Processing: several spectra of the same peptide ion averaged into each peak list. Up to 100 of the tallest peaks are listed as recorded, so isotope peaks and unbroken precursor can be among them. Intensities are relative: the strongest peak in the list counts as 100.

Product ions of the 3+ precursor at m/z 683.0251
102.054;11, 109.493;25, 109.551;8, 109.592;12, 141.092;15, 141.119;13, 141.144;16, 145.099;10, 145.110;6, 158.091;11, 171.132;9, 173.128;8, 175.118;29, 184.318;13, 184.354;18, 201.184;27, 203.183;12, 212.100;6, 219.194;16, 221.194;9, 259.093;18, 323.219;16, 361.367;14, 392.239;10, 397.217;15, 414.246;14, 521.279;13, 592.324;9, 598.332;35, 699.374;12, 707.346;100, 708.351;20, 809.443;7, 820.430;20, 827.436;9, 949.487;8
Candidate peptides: {"(+304.21)-SEADIEASLQTPSPAAR": 0.99}
Modified residues: an iTRAQ 8-plex tag on the N-terminus | Cleavages seen: 11 of 16 | Residues the ladder does not order: A7-L9, P12-S13, P14-A16
Assignments:
175.118 → y1
414.246 → y4
598.332 → y6
699.374 → y7
827.436 → y8
392.239 → b1
521.279 → b2
592.324 → b3
707.346 → b4
820.430 → b5
949.487 → b6
158.091 → y1-17
397.217 → y4-17
102.054 → imm(E)
708.351 → b4 13C

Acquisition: The sample analysed here came from Arabidopsis thaliana. For these spectra the fragmentation method was HCD.